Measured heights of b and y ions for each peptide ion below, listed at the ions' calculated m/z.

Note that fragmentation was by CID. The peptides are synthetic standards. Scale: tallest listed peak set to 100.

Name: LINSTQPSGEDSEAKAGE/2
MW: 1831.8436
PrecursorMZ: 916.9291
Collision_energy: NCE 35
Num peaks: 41
276.119 1 y(3)
341.218 3 b(3)
404.214 4 y(4)
428.250 2 b(4)
468.201 1 y(9)^2+
475.251 4 y(5)
496.712 1 y(10)^2+
529.298 3 b(5)
540.228 1 y(11)^2+
588.754 1 y(12)^2+
604.294 5 y(6)
652.784 1 y(13)^2+
657.357 27 b(6)
691.326 12 y(7)
703.307 1 y(14)^2+
746.824 3 y(15)^2+
754.409 1 b(7)
779.373 1 b(15)^2+
803.845 35 y(16)^2+
806.353 12 y(8)
814.892 11 b(16)^2+
841.441 4 b(8)
843.402 7 b(17)^2+
860.387 3 y(17)^2+
898.463 12 b(9)
935.395 1 y(9)
992.417 6 y(10)
1027.505 2 b(10)
1079.449 3 y(11)
1142.532 5 b(11)
1176.501 100 y(12)
1229.564 1 b(12)
1304.560 6 y(13)
1358.607 4 b(13)
1405.608 6 y(14)
1429.644 6 b(14)
1492.640 5 y(15)
1557.739 2 b(15)
1606.683 3 y(16)
1628.776 1 b(16)
1685.798 1 b(17)

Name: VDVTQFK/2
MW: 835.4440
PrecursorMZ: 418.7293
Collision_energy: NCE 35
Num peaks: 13
147.113 2 y(1)
215.103 38 b(2)
262.147 1 y(4)^2+
294.181 6 y(2)
311.682 3 y(5)^2+
314.171 9 b(3)
369.195 1 y(6)^2+
422.240 1 y(3)
523.287 37 y(4)
543.277 3 b(5)
622.356 100 y(5)
690.346 2 b(6)
737.383 24 y(6)

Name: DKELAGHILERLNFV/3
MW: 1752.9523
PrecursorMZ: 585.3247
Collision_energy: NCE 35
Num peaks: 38
187.090 1 b(3)^2+
244.129 2 b(2)
265.155 2 y(2)
279.150 1 b(5)^2+
373.172 2 b(3)
376.190 8 b(7)^2+
379.198 1 y(3)
389.216 1 y(6)^2+
432.732 7 b(8)^2+
445.758 1 y(7)^2+
486.256 3 b(4)
489.274 3 b(9)^2+
492.282 1 y(4)
502.300 3 y(8)^2+
553.796 3 b(10)^2+
557.293 4 b(5)
570.830 5 y(9)^2+
599.341 2 y(10)^2+
614.314 2 b(6)
631.846 1 b(11)^2+
634.859 5 y(11)^2+
648.383 2 y(5)
688.388 3 b(12)^2+
691.401 14 y(12)^2+
745.410 14 b(13)^2+
751.373 7 b(7)
755.922 32 y(13)^2+
777.425 7 y(6)
818.944 100 b(14)^2+
819.970 25 y(14)^2+
864.457 1 b(8)
890.509 16 y(7)
977.541 1 b(9)
1003.594 4 y(8)
1106.584 1 b(10)
1140.652 1 y(9)
1197.674 1 y(10)
1268.711 1 y(11)

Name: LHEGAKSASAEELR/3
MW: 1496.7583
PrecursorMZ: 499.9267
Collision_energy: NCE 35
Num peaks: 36
175.119 3 y(1)
209.126 1 y(3)^2+
219.111 1 b(4)^2+
251.150 43 b(2)
288.203 29 y(2)
309.166 1 y(5)^2+
318.677 1 b(6)^2+
352.682 2 y(6)^2+
362.193 5 b(7)^2+
380.193 17 b(3)
388.201 1 y(7)^2+
397.711 8 b(8)^2+
417.246 8 y(3)
437.214 2 b(4)
441.227 2 b(9)^2+
476.746 6 b(10)^2+
508.251 7 b(5)
531.283 3 y(10)^2+
541.267 5 b(11)^2+
546.288 13 y(4)
559.794 29 y(11)^2+
605.789 13 b(12)^2+
617.325 14 y(5)
624.315 100 y(12)^2+
636.346 12 b(6)
662.331 2 b(13)^2+
692.844 10 y(13)^2+
704.357 23 y(6)
723.378 1 b(7)
775.394 9 y(7)
794.416 2 b(8)
862.427 12 y(8)
881.448 1 b(9)
952.485 1 b(10)
990.521 1 y(9)
1081.527 1 b(11)